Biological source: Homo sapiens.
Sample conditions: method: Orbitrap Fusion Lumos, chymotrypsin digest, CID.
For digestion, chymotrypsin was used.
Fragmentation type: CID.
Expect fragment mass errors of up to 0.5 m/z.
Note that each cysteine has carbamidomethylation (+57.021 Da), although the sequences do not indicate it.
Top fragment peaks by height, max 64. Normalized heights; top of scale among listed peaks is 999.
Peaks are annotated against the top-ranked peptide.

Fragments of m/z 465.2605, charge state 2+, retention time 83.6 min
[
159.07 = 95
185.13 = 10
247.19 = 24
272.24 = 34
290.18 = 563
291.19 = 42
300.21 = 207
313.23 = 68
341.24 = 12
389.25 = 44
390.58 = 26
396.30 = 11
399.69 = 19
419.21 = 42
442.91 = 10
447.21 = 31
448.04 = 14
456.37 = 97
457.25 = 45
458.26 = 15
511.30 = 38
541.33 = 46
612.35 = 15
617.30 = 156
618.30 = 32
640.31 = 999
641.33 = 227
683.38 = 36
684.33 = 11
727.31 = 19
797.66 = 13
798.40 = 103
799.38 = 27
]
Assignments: 290.18 (y3+), 389.25 (y4+), 617.30 (y6+), 313.23 (b3+), 541.33 (b5+), 640.31 (b6+), 798.40 (b8+), 272.24 (y3-H2O+), 456.37 (p-H2O++), 618.30 (y6+ 13C), 641.33 (b6+ 13C), 799.38 (b8+ 13C)
What it could be:
  ALQPMVSAL - confident
Calculated mass: 928.5052 Da
Precursor mass error: +1.4 ppm
Source protein: Uromodulin (UMOD, P07911)
Position in protein: 438-446
Measured neutral mass: 928.506 Da